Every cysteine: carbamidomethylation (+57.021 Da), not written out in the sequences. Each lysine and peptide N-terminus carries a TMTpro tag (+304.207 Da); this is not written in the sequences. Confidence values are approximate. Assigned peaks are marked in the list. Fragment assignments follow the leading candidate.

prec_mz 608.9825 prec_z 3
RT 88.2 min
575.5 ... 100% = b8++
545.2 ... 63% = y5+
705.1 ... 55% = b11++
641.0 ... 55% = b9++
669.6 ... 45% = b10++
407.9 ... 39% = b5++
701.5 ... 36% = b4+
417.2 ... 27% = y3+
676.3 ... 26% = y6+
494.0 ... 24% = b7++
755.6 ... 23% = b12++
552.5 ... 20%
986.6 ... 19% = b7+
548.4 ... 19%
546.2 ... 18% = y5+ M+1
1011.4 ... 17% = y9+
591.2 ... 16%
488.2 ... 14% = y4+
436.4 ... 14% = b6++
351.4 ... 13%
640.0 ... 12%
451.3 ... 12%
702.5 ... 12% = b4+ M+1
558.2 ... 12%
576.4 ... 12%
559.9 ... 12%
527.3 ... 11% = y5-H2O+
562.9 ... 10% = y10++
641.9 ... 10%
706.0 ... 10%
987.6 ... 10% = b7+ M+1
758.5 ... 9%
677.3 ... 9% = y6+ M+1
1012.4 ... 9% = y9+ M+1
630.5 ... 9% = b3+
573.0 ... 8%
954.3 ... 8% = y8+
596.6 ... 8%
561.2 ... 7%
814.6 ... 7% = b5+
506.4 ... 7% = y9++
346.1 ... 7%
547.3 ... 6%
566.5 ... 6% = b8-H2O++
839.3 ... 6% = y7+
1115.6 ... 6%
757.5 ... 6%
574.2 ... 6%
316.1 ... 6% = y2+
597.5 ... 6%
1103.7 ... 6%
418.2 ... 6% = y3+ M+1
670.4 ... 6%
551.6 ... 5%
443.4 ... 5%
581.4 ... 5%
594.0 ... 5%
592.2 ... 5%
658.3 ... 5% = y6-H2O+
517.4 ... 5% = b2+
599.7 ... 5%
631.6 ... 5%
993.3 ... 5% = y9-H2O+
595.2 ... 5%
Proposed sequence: VILALGDYMGATCH
Match probability: 99%
Runners-up: none
Modifications: only the fixed ones | Molecular formula: C74[13C]7H130N18[15N]2O23S2 | Precursor error: +1.2 ppm | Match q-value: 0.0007 | From protein: Eukaryotic initiation factor 4A-II (EIF4A2, Q14240) | Protein positions: 120-133 | Taxon: Homo sapiens | Residues whose order the peaks leave open: V1-I2, C13-H14

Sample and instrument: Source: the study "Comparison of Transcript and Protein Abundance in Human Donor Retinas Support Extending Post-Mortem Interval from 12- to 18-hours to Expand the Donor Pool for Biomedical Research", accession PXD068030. In terms of species, the sample is from Homo sapiens. Enzyme: trypsin. Spectra were recorded on Orbitrap Eclipse using CID fragmentation. Fragments were measured at unit resolution, so match them within 0.5 m/z.